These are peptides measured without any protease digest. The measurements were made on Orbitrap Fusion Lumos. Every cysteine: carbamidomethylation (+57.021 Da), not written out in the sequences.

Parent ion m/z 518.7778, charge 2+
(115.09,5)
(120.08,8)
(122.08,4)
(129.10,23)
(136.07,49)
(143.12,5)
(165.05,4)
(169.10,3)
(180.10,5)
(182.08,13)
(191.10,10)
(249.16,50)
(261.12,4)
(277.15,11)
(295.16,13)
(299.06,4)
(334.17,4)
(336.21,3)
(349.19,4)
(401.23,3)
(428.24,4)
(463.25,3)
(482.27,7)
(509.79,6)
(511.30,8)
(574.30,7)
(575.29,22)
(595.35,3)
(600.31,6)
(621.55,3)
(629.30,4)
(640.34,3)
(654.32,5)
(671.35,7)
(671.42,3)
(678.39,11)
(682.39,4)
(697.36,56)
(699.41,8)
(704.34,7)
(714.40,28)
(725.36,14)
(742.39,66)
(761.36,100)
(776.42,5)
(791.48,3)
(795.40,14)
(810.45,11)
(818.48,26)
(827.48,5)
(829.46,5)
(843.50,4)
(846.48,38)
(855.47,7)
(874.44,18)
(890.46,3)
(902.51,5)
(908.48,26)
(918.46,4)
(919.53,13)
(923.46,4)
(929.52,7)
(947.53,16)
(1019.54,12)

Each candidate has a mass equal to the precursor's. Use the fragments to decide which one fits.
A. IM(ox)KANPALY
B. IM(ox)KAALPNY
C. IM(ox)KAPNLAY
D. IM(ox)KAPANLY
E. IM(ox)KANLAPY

Candidate A. How many b and y ions match? 11 for A, 6 for B, 7 for C, 8 for D and 8 for E.

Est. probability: 99%
Interpreted peaks:
y1	182.08
y2	295.16
y4	463.25
y7	776.42
y8	923.46
b2	261.12
b5	574.30
b6	671.35
b7	742.39
b8	855.47
b8 2+	428.24
y2-H2O	277.15
b6-NH3	654.32
b7-CH4SO	678.39
b7-NH3	725.36
b8-CH4SO	791.48
a7	714.40
a8	827.48
immonium Y	136.07